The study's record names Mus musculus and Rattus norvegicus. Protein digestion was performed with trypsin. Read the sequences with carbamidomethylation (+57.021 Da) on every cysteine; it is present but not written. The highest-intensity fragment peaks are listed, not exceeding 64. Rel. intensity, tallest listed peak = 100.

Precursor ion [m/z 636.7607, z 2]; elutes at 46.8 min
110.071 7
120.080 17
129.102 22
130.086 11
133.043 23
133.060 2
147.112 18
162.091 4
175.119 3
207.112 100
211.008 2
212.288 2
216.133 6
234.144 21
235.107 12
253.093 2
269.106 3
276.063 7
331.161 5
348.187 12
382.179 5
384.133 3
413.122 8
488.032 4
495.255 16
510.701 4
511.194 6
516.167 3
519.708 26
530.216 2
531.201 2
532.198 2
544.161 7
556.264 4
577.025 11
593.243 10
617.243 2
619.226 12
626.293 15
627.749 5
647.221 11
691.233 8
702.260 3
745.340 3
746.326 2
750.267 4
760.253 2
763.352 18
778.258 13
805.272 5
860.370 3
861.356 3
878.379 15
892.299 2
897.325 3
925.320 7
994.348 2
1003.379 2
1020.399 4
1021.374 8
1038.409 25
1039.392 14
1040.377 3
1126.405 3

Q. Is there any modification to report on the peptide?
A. The answer is no.

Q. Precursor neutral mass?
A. 1271.507 Da, i.e. (m/z − 1.00728) × 2.

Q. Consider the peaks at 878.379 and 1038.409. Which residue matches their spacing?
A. The spacing of 160.030 matches cysteine (C) with carbamidomethylation, whose residue mass is 160.031.

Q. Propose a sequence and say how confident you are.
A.
  SFCDHMFNSK [firm]

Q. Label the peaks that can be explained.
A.
H immonium 110.071
F immonium 120.080
y(1)-18 129.102
y(1)-17 130.086
C(cam) immonium 133.043
y(1) 147.112
a(2) 207.112
y(2)-18 216.133
y(2) 234.144
b(2) 235.107
int DH 253.093
int HM 269.106
int CD 276.063
y(3)-17 331.161
y(3) 348.187
y(6)^2 382.179
int DHM 384.133
int CDH 413.122
y(4) 495.255
y(8)-18^2 510.701
y(8)^2 519.708
int HMFN 530.216
int DHMF 531.201
int CDHM 544.161
y(9)^2 593.243
a(5) 619.226
y(5) 626.293
precursor-18^2 627.749
b(5) 647.221
y(6)-18 745.340
y(6)-17 746.326
a(6) 750.267
b(6)-18 760.253
y(6) 763.352
b(6) 778.258
y(7)-18 860.370
y(7)-17 861.356
y(7) 878.379
y(8)-18 1020.399
y(8) 1038.409
b(9) 1126.405

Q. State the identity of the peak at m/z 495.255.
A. The annotation at m/z 495.255 is y(4), which stands for the last 4 residues (FNSK), charge 1+.

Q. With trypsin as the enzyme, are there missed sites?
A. Missed cleavages: none.

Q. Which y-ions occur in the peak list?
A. y1, y2, y3, y4, y5, y6, y7, y8 and y9.